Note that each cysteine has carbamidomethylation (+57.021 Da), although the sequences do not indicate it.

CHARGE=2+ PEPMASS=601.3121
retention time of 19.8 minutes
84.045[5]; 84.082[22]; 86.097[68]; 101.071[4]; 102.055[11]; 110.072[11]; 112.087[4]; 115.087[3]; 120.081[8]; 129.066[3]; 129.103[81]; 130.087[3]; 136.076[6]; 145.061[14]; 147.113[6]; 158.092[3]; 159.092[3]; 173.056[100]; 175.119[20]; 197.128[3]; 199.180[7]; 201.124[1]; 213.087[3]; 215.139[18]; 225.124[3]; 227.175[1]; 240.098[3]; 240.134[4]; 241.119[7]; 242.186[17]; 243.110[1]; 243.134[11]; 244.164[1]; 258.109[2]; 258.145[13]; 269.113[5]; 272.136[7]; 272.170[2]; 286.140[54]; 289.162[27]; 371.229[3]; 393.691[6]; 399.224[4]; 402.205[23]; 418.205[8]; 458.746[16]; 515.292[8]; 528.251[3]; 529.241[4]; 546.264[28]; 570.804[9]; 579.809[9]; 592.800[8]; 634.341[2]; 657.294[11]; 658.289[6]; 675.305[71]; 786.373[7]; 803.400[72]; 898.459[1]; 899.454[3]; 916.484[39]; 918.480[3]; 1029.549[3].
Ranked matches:
#1 [Carbamyl]-EILKEQENR [0.99]
Chemical formula: C49H84N16O19
Source protein: Parkinson disease protein 7 (PARK7, Q99497)
Labelled peaks: 175.119: y1 +R, 289.162: y2 +N, 418.205: y3 +E, 546.264: y4 +Q, 675.305: y5 +E, 803.400: y6 +K, 402.205: y6++, 916.484: y7 +L, 458.746: y7++, 515.292: y8++ +I, 173.056: b1 +[Carbamyl]-E, 286.140: b2 +I, 399.224: b3 +L, 158.092: y1-NH3, 272.136: y2-NH3, 528.251: y4-H2O, 529.241: y4-NH3, 657.294: y5-H2O, 786.373: y6-NH3, 393.691: y6-NH3++, 899.454: y7-NH3, 145.061: a1, 258.145: a2, 371.229: a3, 592.800: prec-NH3++, 199.180: internal IL-CO, 227.175: internal IL, 240.098: internal EQ-H2O, 242.186: internal LK, 258.109: internal EQ, 84.045: imm E-H2O, 84.082: imm K-NH3, 86.097: imm L/I, 101.071: imm Q, 102.055: imm E, 112.087: imm R-NH3

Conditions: Sample: Homo sapiens. Experimental condition: material: lung tissue; clinical group: lung squamous cell carcinoma tumor; method: label-free LC-MS/MS, Q Exactive, basic reversed-phase fractionation; fraction: bRPLC fraction 03. The protease used was trypsin. Ions fragmented via HCD.